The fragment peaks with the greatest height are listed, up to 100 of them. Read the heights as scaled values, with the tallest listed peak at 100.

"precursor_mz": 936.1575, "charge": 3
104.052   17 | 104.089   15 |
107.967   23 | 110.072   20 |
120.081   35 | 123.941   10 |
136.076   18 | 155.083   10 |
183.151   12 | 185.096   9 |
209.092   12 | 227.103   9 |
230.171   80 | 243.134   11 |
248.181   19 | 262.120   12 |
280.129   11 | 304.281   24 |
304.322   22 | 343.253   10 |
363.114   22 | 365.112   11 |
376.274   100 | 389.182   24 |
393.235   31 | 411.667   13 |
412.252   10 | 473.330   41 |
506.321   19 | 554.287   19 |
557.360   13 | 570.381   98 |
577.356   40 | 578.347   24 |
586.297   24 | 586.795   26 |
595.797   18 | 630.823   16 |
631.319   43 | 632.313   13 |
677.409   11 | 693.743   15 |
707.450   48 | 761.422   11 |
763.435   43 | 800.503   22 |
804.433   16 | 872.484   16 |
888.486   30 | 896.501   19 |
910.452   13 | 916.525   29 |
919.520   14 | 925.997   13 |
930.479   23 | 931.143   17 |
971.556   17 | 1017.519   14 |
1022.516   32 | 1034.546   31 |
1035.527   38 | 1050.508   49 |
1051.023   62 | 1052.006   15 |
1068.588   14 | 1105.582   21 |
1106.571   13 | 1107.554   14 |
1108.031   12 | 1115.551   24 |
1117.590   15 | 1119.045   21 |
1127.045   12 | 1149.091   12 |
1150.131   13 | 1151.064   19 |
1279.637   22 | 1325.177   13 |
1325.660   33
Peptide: [TMT6plex]-YIAWPLQGWQATFGGGDHPPK[TMT6plex] + a sodium ion in place of a proton (+21.982 Da) (site open), tentative, 40%; other, tentative, 60%
Precursor neutral mass: 2805.451 Da
Peak identities: 376.274 -> y1 | 570.381 -> y3 | 230.171 -> tag ion | 707.450 -> y4 | 763.435 -> b4 | 473.330 -> y2 | 577.356 -> b3 | 120.081 -> imm(F) | 1022.516 -> y17++ | 393.235 -> b1 | 1115.551 -> y18++ | 930.479 -> parent-NH3+++ | 1119.045 -> b18++ | 110.072 -> imm(H) | 506.321 -> b2 | 1151.064 -> y19++ | 136.076 -> imm(Y) | 632.313 -> y10++ | 262.120 -> FGG internal

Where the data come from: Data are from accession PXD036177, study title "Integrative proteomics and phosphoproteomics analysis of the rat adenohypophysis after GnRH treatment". Species: Rattus norvegicus. Sample conditions: material: adenohypophysis; multiplexed conditions: negative control and GnRH (gonadorelin) treated. The proteins were cleaved with trypsin. Which instrument and fragmentation? Q Exactive HF and HCD.